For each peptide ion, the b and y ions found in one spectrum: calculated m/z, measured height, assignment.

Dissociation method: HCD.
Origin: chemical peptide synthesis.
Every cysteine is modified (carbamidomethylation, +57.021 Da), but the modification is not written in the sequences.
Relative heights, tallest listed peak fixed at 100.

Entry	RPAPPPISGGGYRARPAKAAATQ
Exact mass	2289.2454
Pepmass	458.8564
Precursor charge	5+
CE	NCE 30
|m/z (Th)|norm. int.|annotation|
|:-:|:-:|:-:|
|325.1983|100|b3|
|591.3236|26|y18 3+|
|781.4133|19|y16 2+|
|422.2510|17|b4|
|211.6292|15|b4 2+|
|147.0764|14|y1|
|623.6745|12|y19 3+|
|254.1611|9|b2|
|260.1555|9|b5 2+|
|521.2780|9|y16 3+|
|558.9727|6|y17 3+|
|248.1241|5|y2|
|837.9553|5|y17 2+|
|886.4818|4|y18 2+|
|709.3866|3|y14 2+|
|308.6819|2|b6 2+|
|737.8973|2|y15 2+|
|492.2673|1|y15 3+|
|519.3038|1|b5|
//

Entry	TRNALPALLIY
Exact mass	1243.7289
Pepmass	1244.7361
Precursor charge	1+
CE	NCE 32
|m/z (Th)|norm. int.|annotation|
|:-:|:-:|:-:|
|1063.6622|100|b10|
|689.4232|78|y6|
|556.3202|75|b5|
|950.5782|47|b9|
|443.2361|35|b4|
|372.1990|31|b3|
|837.4941|24|b8|
|724.4100|23|b7|
|1143.6885|17|y10|
|258.1561|16|b2|
//

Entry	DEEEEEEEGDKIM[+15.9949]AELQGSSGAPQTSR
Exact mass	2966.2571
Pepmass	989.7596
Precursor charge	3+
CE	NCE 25
|m/z (Th)|norm. int.|annotation|
|:-:|:-:|:-:|
|947.4541|100|y10|
|588.3100|62|y5|
|1075.5127|38|y11|
|716.3686|36|y7|
|803.4006|32|y8|
|890.3411|30|b15 2+|
|946.8831|19|b16 2+|
|1010.9124|17|b17 2+|
|1104.0159|17|y21 2+|
|1233.0585|17|y23 2+|
|538.2599|15|y11 2+|
|1168.5371|15|y22 2+|
|1188.5967|15|y12|
|659.3471|13|y6|
|974.9733|13|y19 2+|
|1432.5598|13|b12|
|790.3013|11|b13 2+|
|825.8198|11|b14 2+|
|1190.4845|11|b22 2+|
|374.1194|9|b3|
|503.1620|9|b4|
|594.8020|9|y12 2+|
|632.2046|9|b5|
|761.2472|9|b6|
|1019.3324|9|b8|
|1579.5952|9|b13|
|1779.6749|9|b15|
|245.0768|6|b2|
|294.6586|6|y5 2+|
|888.9491|6|y17 2+|
|1297.5797|6|y24 2+|
|1388.6764|6|y14|
|1650.6323|6|b14|
|1892.7590|6|b16|
|262.1510|4|y2|
|363.1987|2|y3|
|1082.9392|2|b19 2+|
|1317.6393|2|y13|
//

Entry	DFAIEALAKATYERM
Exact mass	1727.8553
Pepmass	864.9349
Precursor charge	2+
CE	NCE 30
|m/z (Th)|norm. int.|annotation|
|:-:|:-:|:-:|
|334.1397|100|b3|
|969.4822|64|y8|
|770.3502|50|y6|
|1282.6460|50|y11|
|263.1026|47|b2|
|898.4451|44|y7|
|1153.6034|36|y10|
|647.3035|33|b6|
|1082.5663|33|y9|
|698.3687|25|y12 2+|
|733.8872|22|y13 2+|
|447.2238|19|b4|
|641.8267|19|y11 2+|
|699.3130|19|y5|
|576.2664|17|b5|
|577.3054|14|y10 2+|
|807.4214|14|y14 2+|
|306.1594|11|y2|
|760.3876|11|b7|
|1395.7301|11|y12|
|598.2654|8|y4|
|831.4247|8|b8|
|790.4094|6|b14 2+|
|1030.5568|6|b10|
|1466.7672|6|y13|
|435.2020|3|y3|
//

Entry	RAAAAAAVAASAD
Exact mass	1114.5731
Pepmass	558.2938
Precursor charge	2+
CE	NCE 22
|m/z (Th)|norm. int.|annotation|
|:-:|:-:|:-:|
|412.7405|100|b10 2+|
|377.2219|96|b9 2+|
|456.2565|53|b11 2+|
|682.3995|35|b8|
|824.4737|31|b10|
|292.1139|26|y3|
|341.7034|24|b8 2+|
|753.4366|22|b9|
|205.0819|20|y2|
|434.1881|20|y5|
|911.5057|16|b11|
|363.1510|14|y4|
|583.3311|12|b7|
|491.7751|7|b12 2+|
|512.2939|4|b6|
|533.2566|4|y6|
|134.0448|3|y1|
|441.2568|1|b5|
|604.2937|1|y7|
//

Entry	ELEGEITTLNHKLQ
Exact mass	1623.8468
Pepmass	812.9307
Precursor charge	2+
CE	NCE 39
|m/z (Th)|norm. int.|annotation|
|:-:|:-:|:-:|
|243.1339|100|b2|
|147.0764|40|y1|
|388.2554|40|y3|
|525.3143|30|y4|
|429.1980|23|b4|
|954.5367|17|y8|
|639.3573|13|y5|
|372.1765|10|b3|
|558.2406|10|b5|
|752.4413|10|y6|
|853.4890|10|y7|
|1067.6207|10|y9|
|260.1605|7|y2|
|1253.6848|7|y11|
|1382.7274|3|y12|
//

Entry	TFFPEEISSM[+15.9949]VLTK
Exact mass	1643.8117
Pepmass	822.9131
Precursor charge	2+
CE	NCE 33
|m/z (Th)|norm. int.|annotation|
|:-:|:-:|:-:|
|249.1234|100|b2|
|625.3209|48|y11 2+|
|1249.6344|40|y11|
|781.4124|32|y7|
|698.8550|21|y12 2+|
|1023.5391|19|y9|
|248.1605|16|y2|
|894.4965|16|y8|
|1152.5817|13|y10|
|361.2445|10|y3|
|694.3804|10|y6|
|396.1918|8|b3|
|147.1128|7|y1|
|460.3130|5|y4|
|607.3484|4|y5|
|1396.7029|4|y12|
//

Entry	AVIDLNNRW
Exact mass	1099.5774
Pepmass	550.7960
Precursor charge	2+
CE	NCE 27
|m/z (Th)|norm. int.|annotation|
|:-:|:-:|:-:|
|817.3951|100|y6|
|930.4792|87|y7|
|702.3682|41|y5|
|171.1128|40|b2|
|589.2841|33|y4|
|465.7432|25|y7 2+|
|399.2238|10|b4|
|284.1969|8|b3|
|475.2412|8|y3|
|205.0972|4|y1|
|896.4948|4|b8|
|351.6877|3|y5 2+|
|361.1983|2|y2|
|512.3079|2|b5|
|515.2775|2|y8 2+|
//

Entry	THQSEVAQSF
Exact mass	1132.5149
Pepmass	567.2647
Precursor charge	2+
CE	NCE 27
|m/z (Th)|norm. int.|annotation|
|:-:|:-:|:-:|
|253.1183|100|y2|
|166.0863|77|y1|
|682.3155|60|b6|
|753.3526|53|b7|
|881.4112|51|b8|
|583.2471|22|b5|
|968.4432|20|b9|
|377.1799|18|b7 2+|
|239.1139|12|b2|
|367.1725|9|b3|
|292.1272|8|b5 2+|
|341.6614|6|b6 2+|
|381.1768|6|y3|
|441.2092|6|b8 2+|
//

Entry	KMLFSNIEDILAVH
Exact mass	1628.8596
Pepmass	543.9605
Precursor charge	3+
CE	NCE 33
|m/z (Th)|norm. int.|annotation|
|:-:|:-:|:-:|
|156.0768|100|y1|
|439.2664|51|y4|
|326.1823|44|y3|
|721.3702|44|b6|
|255.1452|43|y2|
|667.3774|33|y6|
|796.4199|18|y7|
|373.2268|15|b3|
|520.2952|15|b4|
|834.4542|15|b7|
|552.3504|14|y5|
|1078.5238|10|b9|
|607.3272|7|b5|
|260.1427|4|b2|
|276.6788|3|y5 2+|
|220.1368|2|y4 2+|
|417.7307|2|b7 2+|
|963.4968|2|b8|
|361.1887|1|b6 2+|
|909.5040|1|y8|
//